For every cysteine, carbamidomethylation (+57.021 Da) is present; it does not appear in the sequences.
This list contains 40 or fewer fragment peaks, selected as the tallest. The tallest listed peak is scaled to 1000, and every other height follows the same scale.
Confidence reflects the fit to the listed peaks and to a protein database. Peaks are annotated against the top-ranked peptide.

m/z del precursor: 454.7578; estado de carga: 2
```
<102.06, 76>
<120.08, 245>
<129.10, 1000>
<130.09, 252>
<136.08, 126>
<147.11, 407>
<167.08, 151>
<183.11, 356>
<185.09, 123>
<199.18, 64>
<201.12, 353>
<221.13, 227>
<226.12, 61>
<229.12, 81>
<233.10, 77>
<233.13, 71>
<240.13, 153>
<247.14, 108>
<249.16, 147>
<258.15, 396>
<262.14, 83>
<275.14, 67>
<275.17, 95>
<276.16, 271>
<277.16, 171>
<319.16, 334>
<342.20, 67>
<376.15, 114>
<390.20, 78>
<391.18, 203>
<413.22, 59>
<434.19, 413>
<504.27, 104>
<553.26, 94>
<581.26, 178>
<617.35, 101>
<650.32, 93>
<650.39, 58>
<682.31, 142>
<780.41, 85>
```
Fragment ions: 147.11 [y1 +K] | 276.16 [y2 +E] | 391.18 [y3 +D] | 504.27 [y4 +I] | 617.35 [y5 +L] | 780.41 [y6 +Y] | 129.10 [y1-H2O] | 130.09 [y1-NH3] | 258.15 [y2-H2O] | 275.14 [b2-NH3] | 342.20 [internal LID] | 102.06 [imm E] | 136.08 [imm Y]
Sequence: KYLIDEK
Posterior probability: 90%
Next best: none
Chemical formula: C42H69N9O13
Error: -0.5 ppm
Measured neutral mass: 907.501 Da

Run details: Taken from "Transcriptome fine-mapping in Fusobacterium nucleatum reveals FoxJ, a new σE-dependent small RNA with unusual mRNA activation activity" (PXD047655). The sample is from Fusobacterium nucleatum subsp. nucleatum ATCC 23726. Conditions of this sample: strain: ATCC 23726; material: cells; genome: NZ_CP028109.1. Peptides were generated by digestion with trypsin. Recorded with HCD fragmentation (instrument: Orbitrap Fusion).